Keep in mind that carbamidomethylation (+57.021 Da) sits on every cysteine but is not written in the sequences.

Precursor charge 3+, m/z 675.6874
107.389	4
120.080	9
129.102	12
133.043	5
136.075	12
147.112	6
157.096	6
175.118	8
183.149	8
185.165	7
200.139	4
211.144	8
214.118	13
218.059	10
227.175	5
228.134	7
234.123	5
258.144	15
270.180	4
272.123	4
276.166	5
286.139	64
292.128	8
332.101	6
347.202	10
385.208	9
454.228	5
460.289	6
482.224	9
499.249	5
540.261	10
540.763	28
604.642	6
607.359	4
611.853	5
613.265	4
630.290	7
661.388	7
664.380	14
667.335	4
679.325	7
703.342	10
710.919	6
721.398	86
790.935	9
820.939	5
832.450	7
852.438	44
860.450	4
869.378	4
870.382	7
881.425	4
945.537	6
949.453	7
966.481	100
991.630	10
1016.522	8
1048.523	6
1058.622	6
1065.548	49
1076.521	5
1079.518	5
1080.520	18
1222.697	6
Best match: GCNLCVVACPLHVIALTK
Confidence: 0.90
Alternative assignments: n/a
Chemical formula: C87H149N25O24S3 | Theoretical neutral mass: 2024.0369 Da | Share of listed intensity explained: 10% | Cleavages seen: 8 of 17 | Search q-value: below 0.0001 | Observed mass: 2024.040 Da | Residues the ladder does not order: G1-C2, A8-C9, P10-T17
Peaks accounted for: y1 (147.112), y9 (991.630), y11 (1222.697), y11 2+ (611.853), y12 2+ (661.388), y13 2+ (710.919), y14 2+ (790.935), b2 (218.059), b3 (332.101), y1-H2O (129.102), imm. C(cam) (133.043)
Further peaks fit a co-eluting peptide: DGIVNMGGFIATR, 2+, precursor 675.85. Ions: y1 (175.118), y2 (276.166), b3 (286.139), y3 (347.202), b4 (385.208), y4 (460.289), b5 (499.249), y5 (607.359), b6 (630.290), y6 (664.380), y7 (721.398), y8 (852.438), y9 (966.481), y10 (1065.548)

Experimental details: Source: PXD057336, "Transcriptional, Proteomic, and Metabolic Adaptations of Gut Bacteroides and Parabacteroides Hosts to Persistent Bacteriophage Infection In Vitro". Protease used: trypsin. The spectra come from Orbitrap Exploris 480, and fragmentation was by HCD.